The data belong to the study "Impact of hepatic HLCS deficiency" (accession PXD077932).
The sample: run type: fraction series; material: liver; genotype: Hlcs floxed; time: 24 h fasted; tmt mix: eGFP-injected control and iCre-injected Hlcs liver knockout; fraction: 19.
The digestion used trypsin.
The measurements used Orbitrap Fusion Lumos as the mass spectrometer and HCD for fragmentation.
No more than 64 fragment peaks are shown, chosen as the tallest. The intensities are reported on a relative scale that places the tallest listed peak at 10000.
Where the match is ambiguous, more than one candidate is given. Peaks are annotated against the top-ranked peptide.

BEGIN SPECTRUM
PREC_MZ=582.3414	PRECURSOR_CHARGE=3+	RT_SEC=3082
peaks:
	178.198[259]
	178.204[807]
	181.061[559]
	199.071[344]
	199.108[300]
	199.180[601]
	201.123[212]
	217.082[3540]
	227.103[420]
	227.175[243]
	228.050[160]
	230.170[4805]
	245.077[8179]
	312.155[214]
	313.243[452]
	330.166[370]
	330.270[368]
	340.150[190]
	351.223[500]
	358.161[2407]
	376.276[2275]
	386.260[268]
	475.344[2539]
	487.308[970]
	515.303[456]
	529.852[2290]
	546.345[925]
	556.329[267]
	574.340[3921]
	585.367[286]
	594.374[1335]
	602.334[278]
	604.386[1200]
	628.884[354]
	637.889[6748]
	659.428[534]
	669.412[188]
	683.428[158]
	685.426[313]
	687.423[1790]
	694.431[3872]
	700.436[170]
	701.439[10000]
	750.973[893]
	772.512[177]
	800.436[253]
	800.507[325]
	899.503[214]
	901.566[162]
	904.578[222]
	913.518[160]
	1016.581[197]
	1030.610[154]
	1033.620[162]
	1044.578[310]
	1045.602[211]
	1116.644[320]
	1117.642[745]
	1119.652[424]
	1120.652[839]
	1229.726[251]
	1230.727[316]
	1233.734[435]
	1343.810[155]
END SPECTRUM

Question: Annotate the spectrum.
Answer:
mz,ion
376.276,y1
475.344,y2
604.386,y3
701.439,y4
351.223,y4 2+
529.852,y5 2+
594.374,y6 2+
637.889,y7 2+
694.431,y8 2+
750.973,y9 2+
245.077,b2
358.161,b3
1044.578,b7
683.428,y4-H2O
585.367,y6-H2O 2+
628.884,y7-H2O 2+
685.426,y8-H2O 2+
340.150,b3-H2O
217.082,a2
330.166,a3
1016.581,a7
199.108,internal-PE-CO
199.180,internal-LL-CO
201.123,internal-LS
227.103,internal-PE
227.175,internal-LL
487.308,internal-EK(tmt)
556.329,internal-SEK(tmt)-H2O
574.340,internal-SEK(tmt)
687.423,internal-LSEK(tmt)
230.170,cleaved tag

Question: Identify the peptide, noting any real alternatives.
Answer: DELLSEK(tmt)PEVK(tmt) (firm, 99%)

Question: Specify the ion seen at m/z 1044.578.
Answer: The identity of the m/z 1044.578 peak is b7: the first 7 residues (DELLSEK), charge 1+.

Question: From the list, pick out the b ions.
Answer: b2, b3 and b7.

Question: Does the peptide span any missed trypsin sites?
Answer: Missed sites: 0.

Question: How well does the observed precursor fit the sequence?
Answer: Calculated m/z: 582.3414; error: 0.0 ppm.